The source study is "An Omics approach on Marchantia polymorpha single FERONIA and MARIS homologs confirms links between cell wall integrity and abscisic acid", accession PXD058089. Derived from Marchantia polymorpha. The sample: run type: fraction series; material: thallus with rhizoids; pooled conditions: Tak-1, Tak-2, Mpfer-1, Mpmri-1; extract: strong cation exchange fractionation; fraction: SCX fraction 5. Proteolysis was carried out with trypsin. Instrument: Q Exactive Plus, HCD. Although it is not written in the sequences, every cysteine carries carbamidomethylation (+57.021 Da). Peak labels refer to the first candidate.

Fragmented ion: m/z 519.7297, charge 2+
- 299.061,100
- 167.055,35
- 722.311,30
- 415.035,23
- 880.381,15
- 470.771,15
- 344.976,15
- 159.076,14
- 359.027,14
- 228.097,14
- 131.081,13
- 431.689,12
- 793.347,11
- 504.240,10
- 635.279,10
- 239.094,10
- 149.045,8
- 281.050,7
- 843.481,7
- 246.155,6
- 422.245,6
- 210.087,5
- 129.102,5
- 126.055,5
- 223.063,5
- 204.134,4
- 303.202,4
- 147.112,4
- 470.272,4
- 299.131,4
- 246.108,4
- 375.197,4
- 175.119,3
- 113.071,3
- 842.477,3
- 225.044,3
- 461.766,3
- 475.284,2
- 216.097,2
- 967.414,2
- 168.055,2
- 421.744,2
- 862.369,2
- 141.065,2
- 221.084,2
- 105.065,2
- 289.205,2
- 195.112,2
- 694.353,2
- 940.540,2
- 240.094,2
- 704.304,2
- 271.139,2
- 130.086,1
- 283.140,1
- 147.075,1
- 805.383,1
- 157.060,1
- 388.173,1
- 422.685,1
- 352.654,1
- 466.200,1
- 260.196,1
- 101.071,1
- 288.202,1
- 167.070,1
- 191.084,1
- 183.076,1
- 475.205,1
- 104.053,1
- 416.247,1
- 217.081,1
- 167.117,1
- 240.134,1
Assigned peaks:
- 175.119: y1
- 246.155: y2
- 375.197: y3
- 504.240: y4
- 635.279: y5
- 722.311: y6
- 793.347: y7
- 880.381: y8
- 967.414: y9
- 159.076: b2
- 246.108: b3
- 704.304: y6-H2O
- 352.654: y6-H2O^2
- 388.173: y7-H2O^2
- 862.369: y8-H2O
- 431.689: y8-H2O^2
- 475.205: y9-H2O^2
- 141.065: b2-H2O
- 228.097: b3-H2O
- 299.131: b4-H2O
- 131.081: a2
- 104.053: Imm-M
Best candidate: ASSASMEEAR
P(correct): 99%
Mods: none | Elemental formula: C39H67N13O18S | Precursor mass error: +0.1 ppm | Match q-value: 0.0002 | Measured neutral mass: 1037.445 Da